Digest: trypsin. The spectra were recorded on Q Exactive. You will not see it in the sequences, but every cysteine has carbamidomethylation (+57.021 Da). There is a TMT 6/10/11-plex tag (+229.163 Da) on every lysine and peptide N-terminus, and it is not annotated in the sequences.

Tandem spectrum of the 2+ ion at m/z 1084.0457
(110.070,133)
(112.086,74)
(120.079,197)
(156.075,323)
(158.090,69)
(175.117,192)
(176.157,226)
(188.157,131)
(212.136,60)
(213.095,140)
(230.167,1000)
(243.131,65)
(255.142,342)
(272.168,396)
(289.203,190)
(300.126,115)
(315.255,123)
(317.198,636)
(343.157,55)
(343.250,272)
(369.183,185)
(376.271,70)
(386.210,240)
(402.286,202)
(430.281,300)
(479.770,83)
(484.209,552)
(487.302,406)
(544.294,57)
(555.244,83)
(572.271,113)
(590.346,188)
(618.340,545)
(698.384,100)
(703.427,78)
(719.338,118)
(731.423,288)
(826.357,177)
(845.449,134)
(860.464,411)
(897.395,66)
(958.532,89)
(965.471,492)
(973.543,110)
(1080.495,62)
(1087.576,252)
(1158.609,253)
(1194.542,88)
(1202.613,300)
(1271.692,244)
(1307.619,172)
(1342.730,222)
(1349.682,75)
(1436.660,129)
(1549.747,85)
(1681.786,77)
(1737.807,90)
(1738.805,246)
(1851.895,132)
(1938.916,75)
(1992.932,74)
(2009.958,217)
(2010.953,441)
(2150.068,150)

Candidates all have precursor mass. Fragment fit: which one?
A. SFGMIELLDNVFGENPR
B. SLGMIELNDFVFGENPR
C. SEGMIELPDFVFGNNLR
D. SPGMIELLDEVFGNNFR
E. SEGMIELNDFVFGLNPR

Answer: B
A count of matched b and y ions gives 7 for A, 21 for B, 2 for C, 2 for D and 4 for E.

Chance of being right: 99%
Peak identities:
112.086: imm(R-NH3)
120.079: imm(F)
158.090: y(1)-NH3
175.117: y(1)
230.167: cleaved tag
243.131: int(IE)
255.142: y(2)-NH3
272.168: y(2)
289.203: a(1)
317.198: b(1)
343.157: int(LND)
369.183: y(3)-NH3
386.210: y(3)
402.286: a(2)
430.281: b(2)
487.302: b(3)
555.244: y(5)-NH3
572.271: y(5)
590.346: a(4)
618.340: b(4)
703.427: a(5)
719.338: y(6)
731.423: b(5)
860.464: b(6)
965.471: y(8)
973.543: b(7)
1080.495: y(9)
1194.542: y(10)
1202.613: b(9)
1307.619: y(11)
1349.682: b(10)
1436.660: y(12)
1549.747: y(13)
1737.807: y(15)